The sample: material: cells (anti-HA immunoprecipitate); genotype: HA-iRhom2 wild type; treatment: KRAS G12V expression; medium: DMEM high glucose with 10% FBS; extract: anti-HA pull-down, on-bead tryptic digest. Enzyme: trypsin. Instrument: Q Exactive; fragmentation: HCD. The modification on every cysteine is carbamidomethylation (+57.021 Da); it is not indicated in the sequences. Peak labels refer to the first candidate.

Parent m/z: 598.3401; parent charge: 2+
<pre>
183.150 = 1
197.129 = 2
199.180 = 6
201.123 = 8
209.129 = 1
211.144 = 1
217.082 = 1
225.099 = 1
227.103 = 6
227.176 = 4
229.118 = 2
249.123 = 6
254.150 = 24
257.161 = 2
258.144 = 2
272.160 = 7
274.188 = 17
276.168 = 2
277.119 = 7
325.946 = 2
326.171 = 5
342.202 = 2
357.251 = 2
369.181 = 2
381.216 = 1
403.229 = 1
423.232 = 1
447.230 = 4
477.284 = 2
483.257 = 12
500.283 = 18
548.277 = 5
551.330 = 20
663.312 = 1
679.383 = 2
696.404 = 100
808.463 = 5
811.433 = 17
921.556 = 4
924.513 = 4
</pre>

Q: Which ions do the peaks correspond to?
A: 274.188 (y2 +VR), 403.229 (y3 +E), 500.283 (y4 +P), 811.433 (y7 +DPV), 924.513 (y8 +L), 272.160 (b3 +ASL), 696.404 (b7), 257.161 (y2-NH3), 483.257 (y4-NH3), 679.383 (y6-NH3), 254.150 (b3-H2O), 197.129 (int PV), 199.180 (int LL-CO), 201.123 (int SL), 227.103 (int PE), 227.176 (int LL), 229.118 (int LD), 326.171 (int LDP), 342.202 (int LLD)

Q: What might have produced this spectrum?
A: {"ASLLDPVPEVR": "near certain"}

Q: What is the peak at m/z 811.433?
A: Identity of m/z 811.433: y7 - the last 7 residues (DPVPEVR), charge 1+.

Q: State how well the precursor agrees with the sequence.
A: The mass error is +4.0 ppm, as the calculated m/z is 598.3377.